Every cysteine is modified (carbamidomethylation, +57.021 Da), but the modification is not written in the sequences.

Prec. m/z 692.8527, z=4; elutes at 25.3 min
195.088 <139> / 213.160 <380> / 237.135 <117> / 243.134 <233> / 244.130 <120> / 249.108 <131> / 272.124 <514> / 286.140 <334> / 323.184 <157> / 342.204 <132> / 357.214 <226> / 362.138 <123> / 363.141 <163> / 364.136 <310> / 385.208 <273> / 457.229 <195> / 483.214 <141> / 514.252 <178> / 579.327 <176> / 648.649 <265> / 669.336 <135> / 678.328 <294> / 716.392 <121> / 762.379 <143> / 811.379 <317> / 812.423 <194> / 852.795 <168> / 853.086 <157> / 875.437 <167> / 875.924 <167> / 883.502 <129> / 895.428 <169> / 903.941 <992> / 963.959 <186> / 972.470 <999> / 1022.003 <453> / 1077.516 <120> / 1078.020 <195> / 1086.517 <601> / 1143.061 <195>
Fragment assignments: y5 at 579.327, y6 +H at 716.392, y11^2 at 678.328, y13^2 +HE at 811.379, y14^2 +K at 875.437, y15^2 +G at 903.941, y16^2 +H at 972.470, y16^3 at 648.649, y17^2 +V at 1022.003, y18^2 +E at 1086.517, y19^2 +I at 1143.061, y19^3 at 762.379, b2 +VL at 213.160, b4 +GD at 385.208, y15-NH3^2 at 895.428, y16-NH3^2 at 963.959, y18-H2O^2 at 1077.516, y18-NH3^2 at 1078.020, a4 at 357.214, internal HG at 195.088, internal VH at 237.135, internal IE at 243.134, internal GDV at 272.124, internal LGD at 286.140, internal HGK at 323.184, internal VIE at 342.204, internal DVIE at 457.229
Peptide: VLGDVIEVHGKHEERQD(-h2o)EHGFISR - 0.40; alternatively VLGDVIEVHGKHEE(-h2o)RQDEHGFISR - 0.20; alternatively VLGDVIEVHGKHEERQDE(-h2o)HGFISR - 0.20
The site of the modification is ambiguous.
Protein's organism: Mus musculus

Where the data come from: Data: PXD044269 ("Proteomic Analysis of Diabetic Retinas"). Species of origin: Mus musculus. The study asks how diabetes changes the retinal proteome and O-glycoproteome in mice. Retinas from streptozotocin-induced diabetic and vehicle-treated control mice were taken 12 weeks after injection and analysed by global GeLC-MS/MS proteomics, with a separate O-glycan enriched workflow. Experimental condition: strain: C57BL/6J; material: retina; extract: global proteome (no glycan enrichment). Peptides were produced with trypsin as the protease. Data were collected with HCD fragmentation on LTQ Orbitrap Velos.